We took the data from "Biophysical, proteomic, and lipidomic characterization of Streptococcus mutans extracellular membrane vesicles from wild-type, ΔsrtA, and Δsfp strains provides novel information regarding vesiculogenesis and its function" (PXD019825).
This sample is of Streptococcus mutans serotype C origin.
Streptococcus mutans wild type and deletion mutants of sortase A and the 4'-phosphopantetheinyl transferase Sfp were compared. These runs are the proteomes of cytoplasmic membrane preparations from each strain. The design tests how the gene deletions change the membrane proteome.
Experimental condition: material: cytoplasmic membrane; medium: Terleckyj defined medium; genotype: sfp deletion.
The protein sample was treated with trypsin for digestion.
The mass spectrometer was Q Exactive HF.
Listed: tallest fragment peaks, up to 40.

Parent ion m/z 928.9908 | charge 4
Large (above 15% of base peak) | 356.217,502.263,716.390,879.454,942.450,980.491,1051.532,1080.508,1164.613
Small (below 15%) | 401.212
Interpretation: LELVPVTTQTREPLMDNGQVDLVIATYTITPER, probability 0.90
Elemental formula: C163H270N42O54S; Backbone bonds with an ion: 8 of 32; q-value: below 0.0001; Species: Streptococcus mutans; Precursor neutral mass: 3711.934 Da; Order taken from the database: L1-L3, V4-V23, T28-I29, P31-R33
Ions assigned: b(3) (356.217), y(3) (401.212), y(4) (502.263), y(6) (716.390), y(7) (879.454), y(8) (980.491), y(9) (1051.532), y(10) (1164.613)